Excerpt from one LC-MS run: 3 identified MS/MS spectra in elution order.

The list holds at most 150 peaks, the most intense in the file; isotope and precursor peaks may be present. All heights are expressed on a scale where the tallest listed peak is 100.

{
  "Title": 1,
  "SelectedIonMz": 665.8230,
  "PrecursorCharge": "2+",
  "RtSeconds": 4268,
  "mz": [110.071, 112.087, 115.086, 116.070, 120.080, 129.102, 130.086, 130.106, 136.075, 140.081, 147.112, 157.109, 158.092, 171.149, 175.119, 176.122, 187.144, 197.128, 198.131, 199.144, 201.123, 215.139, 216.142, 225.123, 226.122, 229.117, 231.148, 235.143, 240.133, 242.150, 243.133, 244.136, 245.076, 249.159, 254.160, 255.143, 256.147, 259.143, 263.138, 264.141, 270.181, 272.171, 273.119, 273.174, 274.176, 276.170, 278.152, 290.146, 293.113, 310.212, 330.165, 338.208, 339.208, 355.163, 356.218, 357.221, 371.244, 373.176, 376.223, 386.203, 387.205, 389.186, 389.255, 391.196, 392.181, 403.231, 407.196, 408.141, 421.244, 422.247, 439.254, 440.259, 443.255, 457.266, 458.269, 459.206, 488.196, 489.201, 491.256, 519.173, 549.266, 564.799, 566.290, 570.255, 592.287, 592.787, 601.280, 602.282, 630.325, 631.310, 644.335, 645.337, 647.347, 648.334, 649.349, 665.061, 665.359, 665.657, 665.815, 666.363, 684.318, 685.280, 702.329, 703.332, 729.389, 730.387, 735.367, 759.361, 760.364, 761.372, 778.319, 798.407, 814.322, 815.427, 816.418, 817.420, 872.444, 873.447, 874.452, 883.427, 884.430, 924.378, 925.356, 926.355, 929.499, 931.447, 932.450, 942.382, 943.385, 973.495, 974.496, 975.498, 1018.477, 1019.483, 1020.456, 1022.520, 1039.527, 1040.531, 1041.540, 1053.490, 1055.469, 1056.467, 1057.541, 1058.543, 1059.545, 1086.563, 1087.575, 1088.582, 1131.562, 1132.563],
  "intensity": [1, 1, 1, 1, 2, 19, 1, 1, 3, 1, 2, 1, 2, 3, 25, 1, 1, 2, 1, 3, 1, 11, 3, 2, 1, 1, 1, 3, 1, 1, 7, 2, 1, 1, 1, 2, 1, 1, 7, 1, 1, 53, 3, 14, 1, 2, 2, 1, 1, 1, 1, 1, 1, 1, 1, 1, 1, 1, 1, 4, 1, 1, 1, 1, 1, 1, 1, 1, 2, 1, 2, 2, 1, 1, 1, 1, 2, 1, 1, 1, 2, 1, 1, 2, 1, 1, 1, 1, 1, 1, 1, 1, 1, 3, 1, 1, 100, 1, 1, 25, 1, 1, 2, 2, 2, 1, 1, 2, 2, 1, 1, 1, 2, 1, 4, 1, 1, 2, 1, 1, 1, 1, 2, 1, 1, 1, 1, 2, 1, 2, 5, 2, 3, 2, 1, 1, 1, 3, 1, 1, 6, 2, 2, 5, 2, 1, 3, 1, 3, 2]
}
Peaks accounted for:
| m/z | ion |
|---|---|
| 129.10 | y1-H2O |
| 1055.47 | y8 |
| 136.08 | imm. Y |
| 120.08 | imm. F |
| 278.15 | y2 |
| 147.11 | y1 |
| 276.17 | b2 |
| 1056.47 | y8 M+1 |
| 942.38 | y7 |
| 814.32 | y6 |
| 570.26 | y4 |
| 925.36 | y7-NH3 |
| 592.29 | y9^2 |
| 130.09 | y1-NH3 |
| 389.26 | b3 |
| 665.82 | prec^2 |
| 685.28 | y5 |
| 389.19 | y3-H2O |
| 407.20 | y3 |
| 924.38 | y7-H2O |
| 943.39 | y7 M+1 |
| 592.79 | y9^2 M+1 |
| 130.11 | y1-H2O M+1 |
| 371.24 | b3-H2O |
| 259.14 | b2-NH3 |
| 926.36 | y7-NH3 M+1 |
| 1053.49 | b8 |
Candidate: FKLQEDYEMK - probable, 90%
Mods: none
Mass error: +3.0 ppm
From protein: R86 (Serpinb9b, Q9DAV6)
Protein's organism: Mus musculus
Probable second peptide in the scan: ELLTLDEKDPR/2 at m/z 664.85, with y1 175.12, b2 243.13, y2 272.17, b3 356.22, b4 457.27, y5 644.34, y6 759.36, y7 872.44, y8 973.50, b9 1057.54

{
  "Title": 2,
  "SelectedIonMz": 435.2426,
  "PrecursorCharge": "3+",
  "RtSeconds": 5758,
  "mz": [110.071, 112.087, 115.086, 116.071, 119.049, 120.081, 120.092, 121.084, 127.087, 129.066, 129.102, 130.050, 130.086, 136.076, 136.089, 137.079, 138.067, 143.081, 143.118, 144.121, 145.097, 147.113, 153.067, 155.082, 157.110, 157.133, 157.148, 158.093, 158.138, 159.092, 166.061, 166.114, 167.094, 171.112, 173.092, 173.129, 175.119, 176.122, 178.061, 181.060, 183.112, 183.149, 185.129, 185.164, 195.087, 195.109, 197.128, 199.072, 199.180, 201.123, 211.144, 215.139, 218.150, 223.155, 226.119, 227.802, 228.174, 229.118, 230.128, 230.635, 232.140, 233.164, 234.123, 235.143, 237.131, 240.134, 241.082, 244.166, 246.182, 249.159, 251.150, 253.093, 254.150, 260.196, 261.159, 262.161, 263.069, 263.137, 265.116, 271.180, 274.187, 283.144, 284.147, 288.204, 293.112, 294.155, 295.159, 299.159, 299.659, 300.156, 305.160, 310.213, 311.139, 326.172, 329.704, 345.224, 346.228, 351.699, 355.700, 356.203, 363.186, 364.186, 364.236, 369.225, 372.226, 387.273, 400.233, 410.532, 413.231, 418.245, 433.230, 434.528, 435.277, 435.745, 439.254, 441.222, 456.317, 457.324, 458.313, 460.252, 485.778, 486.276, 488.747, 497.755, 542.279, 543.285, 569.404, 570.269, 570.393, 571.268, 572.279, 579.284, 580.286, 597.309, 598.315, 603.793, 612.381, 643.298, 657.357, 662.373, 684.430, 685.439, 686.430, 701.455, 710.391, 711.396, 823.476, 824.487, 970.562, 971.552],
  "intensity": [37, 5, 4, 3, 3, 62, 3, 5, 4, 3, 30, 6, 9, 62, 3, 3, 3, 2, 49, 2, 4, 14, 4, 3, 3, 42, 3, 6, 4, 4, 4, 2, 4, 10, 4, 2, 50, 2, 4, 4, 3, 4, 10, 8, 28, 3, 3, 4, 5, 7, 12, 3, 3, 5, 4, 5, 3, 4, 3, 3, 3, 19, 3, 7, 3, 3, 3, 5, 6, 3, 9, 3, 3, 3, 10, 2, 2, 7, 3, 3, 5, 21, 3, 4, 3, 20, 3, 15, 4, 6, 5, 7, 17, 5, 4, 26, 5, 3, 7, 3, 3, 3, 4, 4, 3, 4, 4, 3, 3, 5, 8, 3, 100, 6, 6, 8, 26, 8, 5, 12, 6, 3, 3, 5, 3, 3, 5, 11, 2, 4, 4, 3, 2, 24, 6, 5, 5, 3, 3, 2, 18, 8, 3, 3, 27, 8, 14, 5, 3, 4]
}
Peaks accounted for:
| m/z | ion |
|---|---|
| 136.08 | imm. Y |
| 120.08 | imm. F |
| 175.12 | y1 |
| 143.12 | a2 |
| 110.07 | imm. H |
| 710.39 | y6 |
| 345.22 | y3 |
| 597.31 | y5 |
| 283.14 | int(YF-CO) |
| 233.16 | int(FI-CO) |
| 311.14 | int(YF) |
| 299.16 | y5^2 |
| 823.48 | y7 |
| 460.25 | y4 |
| 261.16 | int(FI) |
| 171.11 | b2 |
| 251.15 | int(LH) |
| 711.40 | y6 M+1 |
| 263.14 | int(VY) |
| 355.70 | y6^2 |
| 235.14 | int(VY-CO) |
| 158.09 | y1-NH3 |
| 485.78 | y8^2 |
| 598.32 | y5 M+1 |
| 346.23 | y3 M+1 |
| 112.09 | imm. R-NH3 |
| 121.08 | imm. F M+1 |
| 223.16 | int(LH-CO) |
| 364.24 | int(ILH) |
| 299.66 | y5^2 M+1 |
| 288.20 | y2 |
| 137.08 | imm. Y M+1 |
| 486.28 | y8^2 M+1 |
| 157.11 | y1-H2O |
| 356.20 | y6^2 M+1 |
| 253.09 | int(HD) |
| 271.18 | y2-NH3 |
| 284.15 | int(YF-CO) M+1 |
| 144.12 | a2 M+1 |
| 262.16 | int(FI) M+1 |
| 176.12 | y1 M+1 |
Candidate: AVYFILHDGLR - secure, 99%
Mods: none
Mass error: -1.9 ppm
From protein: Nischarin (Nisch, Q80TM9)
Protein's organism: Mus musculus
Probable second peptide in the scan: ALDIPLVK/2 at m/z 434.78, with y1 147.11, b2 185.13, y2 246.18, b3 300.16, y4 456.32, y5 569.40, y6 684.43

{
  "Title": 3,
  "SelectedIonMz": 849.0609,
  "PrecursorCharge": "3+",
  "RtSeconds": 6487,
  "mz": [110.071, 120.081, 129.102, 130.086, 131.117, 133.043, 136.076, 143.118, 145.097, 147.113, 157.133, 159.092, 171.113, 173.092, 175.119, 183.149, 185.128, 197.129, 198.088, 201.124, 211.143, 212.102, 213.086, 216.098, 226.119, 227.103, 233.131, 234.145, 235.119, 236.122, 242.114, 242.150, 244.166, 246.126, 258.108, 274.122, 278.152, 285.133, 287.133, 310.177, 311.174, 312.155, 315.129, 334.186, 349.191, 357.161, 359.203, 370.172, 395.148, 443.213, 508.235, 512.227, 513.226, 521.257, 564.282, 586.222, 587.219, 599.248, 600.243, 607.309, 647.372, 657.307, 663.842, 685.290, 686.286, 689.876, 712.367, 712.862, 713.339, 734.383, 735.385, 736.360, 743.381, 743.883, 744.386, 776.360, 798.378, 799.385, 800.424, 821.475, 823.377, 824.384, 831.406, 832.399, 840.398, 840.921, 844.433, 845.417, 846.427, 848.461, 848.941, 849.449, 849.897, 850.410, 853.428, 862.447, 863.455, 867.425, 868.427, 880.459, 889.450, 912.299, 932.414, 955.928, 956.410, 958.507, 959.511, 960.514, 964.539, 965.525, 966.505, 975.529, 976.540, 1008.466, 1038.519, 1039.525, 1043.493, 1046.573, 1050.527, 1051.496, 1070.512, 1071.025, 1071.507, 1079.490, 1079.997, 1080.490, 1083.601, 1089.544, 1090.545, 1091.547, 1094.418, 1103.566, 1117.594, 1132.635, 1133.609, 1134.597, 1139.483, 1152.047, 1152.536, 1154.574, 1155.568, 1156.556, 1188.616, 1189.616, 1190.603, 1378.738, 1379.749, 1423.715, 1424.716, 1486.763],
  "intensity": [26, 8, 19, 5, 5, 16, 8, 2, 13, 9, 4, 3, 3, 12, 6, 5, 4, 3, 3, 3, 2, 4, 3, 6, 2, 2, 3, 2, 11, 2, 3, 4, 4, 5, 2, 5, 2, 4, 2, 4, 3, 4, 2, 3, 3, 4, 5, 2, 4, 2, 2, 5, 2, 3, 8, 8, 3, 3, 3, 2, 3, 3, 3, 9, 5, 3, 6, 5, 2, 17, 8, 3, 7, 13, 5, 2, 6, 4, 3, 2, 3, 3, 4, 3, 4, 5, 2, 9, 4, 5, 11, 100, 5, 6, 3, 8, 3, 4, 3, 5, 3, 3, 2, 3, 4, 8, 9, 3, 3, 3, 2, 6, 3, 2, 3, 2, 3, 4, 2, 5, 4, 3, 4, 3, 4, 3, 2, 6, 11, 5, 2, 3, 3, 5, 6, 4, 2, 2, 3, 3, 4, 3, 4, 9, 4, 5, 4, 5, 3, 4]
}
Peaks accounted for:
| m/z | ion |
|---|---|
| 110.07 | imm. H |
| 129.10 | y1-H2O |
| 734.38 | y7 |
| 133.04 | imm. C(cam) |
| 145.10 | a2 |
| 173.09 | b2 |
| 959.51 | y9-NH3 M+1 |
| 845.42 | y8-NH3 |
| 147.11 | y1 |
| 862.45 | y8 |
| 958.51 | y9-NH3 |
| 735.39 | y7 M+1 |
| 564.28 | y5 |
| 1133.61 | y11 |
| 975.53 | y9 |
| 130.09 | y1-NH3 |
| 1080.00 | y19^2 M+1 |
| 395.15 | int(PC[+57.0215]H) |
| 1046.57 | y10 |
| 846.43 | y8-NH3 M+1 |
| 349.19 | y3 |
| 1080.49 | y19^2 M+2 |
| 960.51 | y9-NH3 M+2 |
| 1079.49 | y19^2 |
| 863.46 | y8 M+1 |
| 976.54 | y9 M+1 |
| 242.11 | b3-H2O |
| 278.15 | y2 |
| 844.43 | y8-H2O |
| 370.17 | b4-H2O |
| 287.13 | int(ASQ) |
Candidate: TASQPC[+57.0215]HPEMC[+57.0215]LSALQGLSQAMK - probable, 90%
Mods: carbamidomethylation on C6 and carbamidomethylation on C11
Mass error: +0.6 ppm
From protein: Focadhesin (Focad, A2AKG8)
Protein's organism: Mus musculus

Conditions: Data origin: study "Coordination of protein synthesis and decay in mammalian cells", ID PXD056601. The sample was prepared from Mus musculus. Digestion was done with trypsin. Instrument: Orbitrap Exploris 480 (fragmentation by HCD).